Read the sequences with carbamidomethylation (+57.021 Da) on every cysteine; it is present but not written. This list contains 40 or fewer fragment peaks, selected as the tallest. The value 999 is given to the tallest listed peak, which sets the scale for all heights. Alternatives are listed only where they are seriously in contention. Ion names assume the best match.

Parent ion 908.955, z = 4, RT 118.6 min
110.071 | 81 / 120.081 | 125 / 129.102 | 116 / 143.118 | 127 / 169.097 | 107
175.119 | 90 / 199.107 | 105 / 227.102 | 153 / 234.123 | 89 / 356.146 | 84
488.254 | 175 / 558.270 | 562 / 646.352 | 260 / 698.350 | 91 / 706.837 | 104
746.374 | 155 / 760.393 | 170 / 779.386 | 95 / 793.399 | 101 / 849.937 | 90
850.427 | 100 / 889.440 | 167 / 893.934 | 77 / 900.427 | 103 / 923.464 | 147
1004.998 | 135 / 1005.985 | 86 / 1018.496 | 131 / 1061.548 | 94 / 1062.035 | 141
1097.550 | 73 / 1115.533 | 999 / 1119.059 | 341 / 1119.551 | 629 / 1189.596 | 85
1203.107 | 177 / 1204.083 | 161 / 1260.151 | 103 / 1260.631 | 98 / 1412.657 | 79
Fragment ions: 175.12 (y1 +R), 646.35 (y6), 760.39 (y7 +N), 889.44 (y8 +E), 1018.50 (y9 +E), 1115.53 (y10 +P), 558.27 (y10++), 793.40 (b15++), 849.94 (b16++ +L), 923.46 (b17++ +F), 1005.00 (b18++ +Y), 1061.55 (b19++ +I), 1119.06 (b20++ +D), 746.37 (b20+++), 1203.11 (b22++ +PA), 169.10 (int PA), 199.11 (int PE-CO), 227.10 (int PE), 356.15 (int PEE), 110.07 (immonium H), 120.08 (immonium F), 1119.55 (b20++ 13C)
Leading candidate: GSPSLHAVLERDEGHLFYIDPAIPEENPSLSSR (90%)
Formula: C160H246N44O53 | Cleavages seen: 13 of 32 | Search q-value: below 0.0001 | Organism: Mus musculus | Neutral mass: 3631.791 Da

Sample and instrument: Species sampled: Mus musculus. Sample conditions: genotype: wild type; material: forebrain; extract: integral membrane fraction (carbonate-extracted); time: adult. The proteins were cleaved with trypsin.